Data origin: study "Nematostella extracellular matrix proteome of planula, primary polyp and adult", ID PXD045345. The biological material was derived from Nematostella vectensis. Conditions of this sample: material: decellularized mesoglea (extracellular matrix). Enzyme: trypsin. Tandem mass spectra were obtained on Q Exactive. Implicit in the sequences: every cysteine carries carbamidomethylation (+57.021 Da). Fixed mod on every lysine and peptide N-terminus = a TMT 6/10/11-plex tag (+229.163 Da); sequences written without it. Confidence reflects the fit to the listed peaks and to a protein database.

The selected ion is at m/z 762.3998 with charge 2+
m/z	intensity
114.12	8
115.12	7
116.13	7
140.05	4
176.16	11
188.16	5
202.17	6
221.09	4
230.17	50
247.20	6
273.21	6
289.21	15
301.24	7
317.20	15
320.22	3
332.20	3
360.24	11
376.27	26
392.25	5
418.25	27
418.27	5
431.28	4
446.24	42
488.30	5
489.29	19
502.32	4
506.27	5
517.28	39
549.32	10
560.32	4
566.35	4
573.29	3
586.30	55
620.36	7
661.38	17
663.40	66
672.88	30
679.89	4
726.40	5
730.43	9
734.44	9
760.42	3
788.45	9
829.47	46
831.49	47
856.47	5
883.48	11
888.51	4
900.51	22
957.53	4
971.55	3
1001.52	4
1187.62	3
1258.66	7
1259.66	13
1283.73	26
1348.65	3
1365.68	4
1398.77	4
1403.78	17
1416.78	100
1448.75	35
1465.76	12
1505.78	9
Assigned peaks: none
Best hit: not identified
Measured neutral mass: 1522.785 Da